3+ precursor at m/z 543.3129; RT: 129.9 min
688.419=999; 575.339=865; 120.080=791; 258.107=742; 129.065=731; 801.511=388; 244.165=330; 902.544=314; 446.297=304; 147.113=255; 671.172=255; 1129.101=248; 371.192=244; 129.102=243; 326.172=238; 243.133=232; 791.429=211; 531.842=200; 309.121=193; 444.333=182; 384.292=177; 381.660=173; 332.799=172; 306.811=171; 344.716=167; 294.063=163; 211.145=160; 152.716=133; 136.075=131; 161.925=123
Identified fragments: y1 (147.11) | y4 (446.30) | y5 (575.34) | y6 (688.42) | y6++ (344.72) | y7 (801.51) | y8 (902.54) | b2 (129.07) | b3 (258.11) | b4 (371.19) | y1-H2O (129.10) | int. EL (243.13)
Shortlist:
- GAELINQTLIESVLK	secure, 99%
Share of listed intensity explained: 58% | Backbone bonds with an ion: 9 of 14 | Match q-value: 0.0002 | Observed mass: 1626.917 Da

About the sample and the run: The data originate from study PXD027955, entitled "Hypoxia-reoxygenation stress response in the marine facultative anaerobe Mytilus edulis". The sample analysed here came from Mytilus edulis. Experimental condition: material: digestive gland mitochondria; extract: phosphoprotein enrichment; treatment: normoxic control. The peptides result from digestion with trypsin. The instrument in this experiment was Q Exactive.